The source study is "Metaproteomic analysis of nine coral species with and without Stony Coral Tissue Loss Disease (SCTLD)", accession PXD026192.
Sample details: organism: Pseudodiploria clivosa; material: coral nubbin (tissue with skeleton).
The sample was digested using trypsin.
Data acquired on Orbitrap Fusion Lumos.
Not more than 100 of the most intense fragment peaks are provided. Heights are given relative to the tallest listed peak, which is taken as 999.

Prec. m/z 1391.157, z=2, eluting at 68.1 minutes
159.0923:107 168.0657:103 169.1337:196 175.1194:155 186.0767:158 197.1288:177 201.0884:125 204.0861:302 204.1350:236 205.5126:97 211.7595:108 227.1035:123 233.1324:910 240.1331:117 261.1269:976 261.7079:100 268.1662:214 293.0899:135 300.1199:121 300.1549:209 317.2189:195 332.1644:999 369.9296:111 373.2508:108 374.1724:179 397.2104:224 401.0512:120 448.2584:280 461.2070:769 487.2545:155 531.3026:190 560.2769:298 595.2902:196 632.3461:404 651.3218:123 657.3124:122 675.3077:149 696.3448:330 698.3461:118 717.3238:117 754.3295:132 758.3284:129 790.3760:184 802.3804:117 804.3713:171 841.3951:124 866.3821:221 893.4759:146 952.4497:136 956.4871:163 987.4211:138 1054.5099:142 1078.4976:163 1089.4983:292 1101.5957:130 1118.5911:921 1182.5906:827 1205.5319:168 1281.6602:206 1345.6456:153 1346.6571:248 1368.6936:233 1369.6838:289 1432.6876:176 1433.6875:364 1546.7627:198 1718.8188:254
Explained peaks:
ion	m/z
b3	332.1644
b2	261.1269
y10-CH4SO	1118.5911
a2	233.1324
y10	1182.5906
b4	461.2070
y6-CH4SO	632.3461
y6	696.3448
b5	560.2769
y4	448.2584
y11 M+1	1346.6571
y2	204.1350
y12-CH4SO	1368.6936
b4-CH4SO	397.2104
b3-CH4SO	268.1662
AEV internal	300.1549
y11-CH4SO	1281.6602
y5	595.2902
y3	317.2189
PEF internal	374.1724
b2-CH4SO	197.1288
y12	1432.6876
y8	956.4871
PEFL internal	487.2545
y11	1345.6456
b6	675.3077
AE internal	201.0884
PE internal	227.1035
Match: M(ox)IAEVDTTNSGTISYPEFLTM(ox)MLGK (prob. 0.95)
PTMs: oxidation on M1 and oxidation on M21; Chemical formula: C120H193N27O42S3; Bonds covered: 14 of 24; Observed mass: 2780.299 Da